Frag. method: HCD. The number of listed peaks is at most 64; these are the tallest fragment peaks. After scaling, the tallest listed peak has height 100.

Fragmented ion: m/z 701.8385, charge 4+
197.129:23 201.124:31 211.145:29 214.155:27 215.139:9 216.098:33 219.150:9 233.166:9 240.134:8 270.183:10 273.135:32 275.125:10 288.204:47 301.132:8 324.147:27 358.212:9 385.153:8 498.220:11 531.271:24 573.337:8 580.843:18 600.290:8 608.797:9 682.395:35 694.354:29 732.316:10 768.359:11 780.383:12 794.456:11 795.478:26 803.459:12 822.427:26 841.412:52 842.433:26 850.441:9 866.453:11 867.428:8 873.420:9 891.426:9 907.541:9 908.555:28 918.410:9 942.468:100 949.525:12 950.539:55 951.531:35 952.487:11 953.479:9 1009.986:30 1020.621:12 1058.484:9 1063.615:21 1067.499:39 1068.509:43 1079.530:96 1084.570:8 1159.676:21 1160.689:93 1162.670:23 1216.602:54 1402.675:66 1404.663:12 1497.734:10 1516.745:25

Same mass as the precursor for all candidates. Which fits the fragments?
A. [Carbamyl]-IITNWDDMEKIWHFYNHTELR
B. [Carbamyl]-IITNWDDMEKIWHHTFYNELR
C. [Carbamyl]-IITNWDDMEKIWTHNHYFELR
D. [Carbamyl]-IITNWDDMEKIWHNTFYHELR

Answer: B, [Carbamyl]-IITNWDDMEKIWHHTFYNELR.

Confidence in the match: 99%
What each peak is: 288.204: y2, 694.354: y5, 942.468: y7, 1079.530: y8, 1216.602: y9, 608.797: y9^2, 822.427: y12^2, 1009.986: y15^2, 1067.499: y16^2, 270.183: b2, 1402.675: b11, 600.290: y9-NH3^2, 1497.734: y11-H2O, 1058.484: y16-H2O^2, 197.129: internal-IT-H2O, 215.139: internal-IT, 216.098: internal-TN, 273.135: internal-NW-CO, 275.125: internal-HH, 301.132: internal-NW, 324.147: internal-WH